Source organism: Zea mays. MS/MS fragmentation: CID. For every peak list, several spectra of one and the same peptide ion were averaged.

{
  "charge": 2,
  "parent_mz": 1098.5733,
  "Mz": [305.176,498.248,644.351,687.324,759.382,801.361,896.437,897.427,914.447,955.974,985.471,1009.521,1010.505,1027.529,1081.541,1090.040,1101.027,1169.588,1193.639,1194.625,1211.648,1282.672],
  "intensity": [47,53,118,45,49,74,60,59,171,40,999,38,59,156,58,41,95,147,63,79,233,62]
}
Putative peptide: SVVTEGNNLIAIPEDPELSAK, probable
Modified residues: none; Chemical formula: C95H158N24O35; Theoretical neutral mass: 2195.1321 Da; Intensity explained: 97%; Order taken from the database: S1-V3, T4-N7, A11-I12, P13-E14, P16-L18, S19-K21
What each peak is: 305.176 is y3, 644.351 is y6, 759.382 is y7, 985.471 is y9, 1169.588 is y11, 1282.672 is y12, 955.974 is y18^2, 687.324 is b7, 801.361 is b8, 914.447 is b9, 1027.529 is b10, 1211.648 is b12, 498.248 is b5-H2O, 896.437 is b9-H2O, 897.427 is b9-NH3, 1009.521 is b10-H2O, 1010.505 is b10-NH3, 1081.541 is b11-NH3, 1193.639 is b12-H2O, 1194.625 is b12-NH3, 1090.040 is precursor-NH3^2